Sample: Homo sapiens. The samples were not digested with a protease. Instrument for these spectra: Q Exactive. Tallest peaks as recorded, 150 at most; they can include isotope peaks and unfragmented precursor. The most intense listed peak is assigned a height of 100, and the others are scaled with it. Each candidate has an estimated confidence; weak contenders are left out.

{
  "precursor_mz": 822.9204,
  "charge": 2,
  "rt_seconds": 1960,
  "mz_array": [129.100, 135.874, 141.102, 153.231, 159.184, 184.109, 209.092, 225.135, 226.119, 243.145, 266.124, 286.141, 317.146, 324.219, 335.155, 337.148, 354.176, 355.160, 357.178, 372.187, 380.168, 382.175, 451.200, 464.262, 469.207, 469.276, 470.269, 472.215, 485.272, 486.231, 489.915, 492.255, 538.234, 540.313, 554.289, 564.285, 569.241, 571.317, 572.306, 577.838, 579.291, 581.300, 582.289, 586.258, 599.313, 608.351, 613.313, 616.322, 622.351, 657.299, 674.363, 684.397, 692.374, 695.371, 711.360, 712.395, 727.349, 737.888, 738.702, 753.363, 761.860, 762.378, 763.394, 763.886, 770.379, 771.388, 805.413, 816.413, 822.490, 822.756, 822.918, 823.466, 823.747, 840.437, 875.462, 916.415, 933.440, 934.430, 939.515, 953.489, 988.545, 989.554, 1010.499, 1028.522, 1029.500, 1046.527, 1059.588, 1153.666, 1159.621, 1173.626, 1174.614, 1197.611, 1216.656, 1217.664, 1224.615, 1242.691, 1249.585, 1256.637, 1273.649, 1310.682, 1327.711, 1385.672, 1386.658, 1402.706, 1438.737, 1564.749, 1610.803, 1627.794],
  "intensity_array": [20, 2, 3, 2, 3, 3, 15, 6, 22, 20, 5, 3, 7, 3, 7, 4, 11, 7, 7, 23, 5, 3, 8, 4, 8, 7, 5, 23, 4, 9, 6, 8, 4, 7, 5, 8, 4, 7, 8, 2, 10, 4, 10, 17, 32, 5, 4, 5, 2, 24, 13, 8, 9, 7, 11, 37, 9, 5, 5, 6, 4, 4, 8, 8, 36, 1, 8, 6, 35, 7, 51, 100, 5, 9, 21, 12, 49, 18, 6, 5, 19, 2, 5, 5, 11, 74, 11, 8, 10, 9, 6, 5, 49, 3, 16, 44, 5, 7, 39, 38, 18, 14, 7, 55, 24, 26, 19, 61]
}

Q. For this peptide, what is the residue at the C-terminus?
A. That is threonine (T).

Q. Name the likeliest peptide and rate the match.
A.
1. NKENIIYLANHQST: very high

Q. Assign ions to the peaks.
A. 335.155 y_3; 472.215 y_4; 586.258 y_5; 657.299 y_6; 770.379 y_7; 933.440 y_8; 1046.527 y_9; 1159.621 y_10; 1273.649 y_11; 1402.706 y_12; 243.145 b_2; 372.187 b_3; 486.231 b_4; 599.313 b_5; 712.395 b_6; 875.462 b_7; 988.545 b_8; 1059.588 b_9; 1173.626 b_10; 1310.682 b_11; 1438.737 b_12; 763.394 b_13++; 317.146 y_3-H2O; 916.415 y_8-NH3; 1028.522 y_9-H2O; 1029.500 y_9-NH3; 1256.637 y_11-NH3; 1385.672 y_12-NH3; 225.135 b_2-H2O; 226.119 b_2-NH3; 354.176 b_3-H2O; 355.160 b_3-NH3; 469.207 b_4-NH3; 581.300 b_5-H2O; 582.289 b_5-NH3; 695.371 b_6-NH3; 711.360 b_12-NH3++; 571.317 a_5; 822.918 prec++; 266.124 internal-HQ; 357.178 internal-ENI; 380.168 internal-NHQ; 485.272 internal-KENI; 771.388 y_7 isotope; 989.554 b_8 isotope

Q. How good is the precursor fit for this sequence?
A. m/z calculated: 822.9206. Resulting error: -0.3 ppm.

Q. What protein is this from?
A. 1-acyl-sn-glycerol-3-phosphate acyltransferase epsilon (AGPAT5, Q9NUQ2), residues 83 to 96.